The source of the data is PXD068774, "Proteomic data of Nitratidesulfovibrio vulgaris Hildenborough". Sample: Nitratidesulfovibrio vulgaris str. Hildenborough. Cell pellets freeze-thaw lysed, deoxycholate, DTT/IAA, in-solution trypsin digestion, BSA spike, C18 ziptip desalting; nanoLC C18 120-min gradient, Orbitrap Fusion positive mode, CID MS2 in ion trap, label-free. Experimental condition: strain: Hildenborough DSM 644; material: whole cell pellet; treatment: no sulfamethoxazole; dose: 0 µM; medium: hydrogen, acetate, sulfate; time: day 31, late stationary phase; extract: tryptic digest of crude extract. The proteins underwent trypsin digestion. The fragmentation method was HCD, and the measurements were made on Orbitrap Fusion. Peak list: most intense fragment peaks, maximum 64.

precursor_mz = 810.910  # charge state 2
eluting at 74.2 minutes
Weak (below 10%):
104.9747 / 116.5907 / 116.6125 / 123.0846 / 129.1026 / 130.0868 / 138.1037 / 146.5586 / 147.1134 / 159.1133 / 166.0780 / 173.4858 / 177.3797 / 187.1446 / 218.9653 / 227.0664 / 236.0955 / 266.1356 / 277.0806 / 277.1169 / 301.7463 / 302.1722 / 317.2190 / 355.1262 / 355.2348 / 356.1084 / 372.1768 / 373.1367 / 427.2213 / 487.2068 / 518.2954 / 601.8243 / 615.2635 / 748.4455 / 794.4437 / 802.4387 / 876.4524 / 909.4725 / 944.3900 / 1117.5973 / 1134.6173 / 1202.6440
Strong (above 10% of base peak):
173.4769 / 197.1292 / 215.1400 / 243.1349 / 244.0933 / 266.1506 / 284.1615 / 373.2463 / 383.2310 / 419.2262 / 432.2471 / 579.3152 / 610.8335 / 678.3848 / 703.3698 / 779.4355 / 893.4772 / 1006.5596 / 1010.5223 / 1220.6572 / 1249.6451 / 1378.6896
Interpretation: LEEDQLNTVFDAVK
Reliability: 99%
Also possible: -
Modified residues: none; Calculated mass: 1619.8043 Da; Share of listed intensity explained: 41%; Cleavages seen: 11 of 13; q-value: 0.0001; Protein: 2-isopropylmalate synthase (leuA, Q726X5); Protein positions: 348-361; Protein's organism: Nitratidesulfovibrio vulgaris; Neutral mass: 1619.805 Da
Matched peaks:
147.1134,y1
317.2190,y3
432.2471,y4
579.3152,y5
678.3848,y6
779.4355,y7
893.4772,y8
1006.5596,y9
1134.6173,y10
1249.6451,y11
1378.6896,y12
243.1349,b2
372.1768,b3
487.2068,b4
615.2635,b5
129.1026,y1-H2O
130.0868,y1-NH3
876.4524,y8-NH3
1117.5973,y10-NH3
215.1400,a2
355.1262,EDQ-H2O internal
373.1367,EDQ internal